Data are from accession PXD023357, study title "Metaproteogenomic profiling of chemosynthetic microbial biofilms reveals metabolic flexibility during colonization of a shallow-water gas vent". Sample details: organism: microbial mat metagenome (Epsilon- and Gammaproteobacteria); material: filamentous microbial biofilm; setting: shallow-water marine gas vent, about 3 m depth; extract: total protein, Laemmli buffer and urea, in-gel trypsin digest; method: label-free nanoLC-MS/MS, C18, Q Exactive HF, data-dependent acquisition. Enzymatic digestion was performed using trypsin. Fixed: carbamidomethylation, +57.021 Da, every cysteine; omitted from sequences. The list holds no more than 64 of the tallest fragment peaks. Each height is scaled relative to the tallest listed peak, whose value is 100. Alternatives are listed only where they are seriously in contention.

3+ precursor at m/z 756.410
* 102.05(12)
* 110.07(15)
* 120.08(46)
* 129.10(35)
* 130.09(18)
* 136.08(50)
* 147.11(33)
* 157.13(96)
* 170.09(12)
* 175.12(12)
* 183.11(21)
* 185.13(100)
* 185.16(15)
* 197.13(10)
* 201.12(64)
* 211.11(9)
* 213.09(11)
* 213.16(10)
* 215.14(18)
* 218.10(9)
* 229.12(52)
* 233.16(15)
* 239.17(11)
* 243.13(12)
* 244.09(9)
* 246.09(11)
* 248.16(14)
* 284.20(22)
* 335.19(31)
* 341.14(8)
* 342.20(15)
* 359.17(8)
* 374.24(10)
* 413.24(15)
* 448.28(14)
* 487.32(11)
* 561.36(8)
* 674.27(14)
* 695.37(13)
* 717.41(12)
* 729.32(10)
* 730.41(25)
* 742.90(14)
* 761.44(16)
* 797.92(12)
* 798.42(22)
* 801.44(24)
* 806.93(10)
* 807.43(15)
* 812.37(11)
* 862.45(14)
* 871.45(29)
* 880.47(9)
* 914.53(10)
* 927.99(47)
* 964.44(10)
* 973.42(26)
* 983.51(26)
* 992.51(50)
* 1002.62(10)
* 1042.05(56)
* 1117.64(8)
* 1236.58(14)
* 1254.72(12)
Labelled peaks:
147.11 y1
248.16 y2
335.19 y3
448.28 y4
561.36 y5
761.44 y7
1002.62 y9
806.93 y14^2
871.45 y15^2
927.99 y16^2
992.51 y17^2
1042.05 y18^2
185.13 b2
284.20 b3
413.24 b4
129.10 y1-H2O
130.09 y1-NH3
797.92 y14-H2O^2
798.42 y14-NH3^2
862.45 y15-H2O^2
983.51 y17-H2O^2
157.13 a2
183.11 LS-H2O internal
185.16 LV-CO internal
201.12 LS internal
211.11 VE-H2O internal
213.16 LV internal
215.14 EL-CO internal
229.12 VE internal
243.13 EL internal
244.09 EN internal
342.20 LVE internal
102.05 imm(E)
110.07 imm(H)
807.43 y14^2 isotope
Assignment: ALVELENTEHELKEALLSTK, 99%
PTMs: none
Chemical formula: C99H167N25O35
Calculated monoisotopic mass: 2266.2056 Da
Intensity explained: 68%
Bonds covered: 12 of 19
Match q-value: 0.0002
Neutral mass: 2266.208 Da
Order not shown by the fragments: A1-L2, N7-E11, L12-K13, E14-A15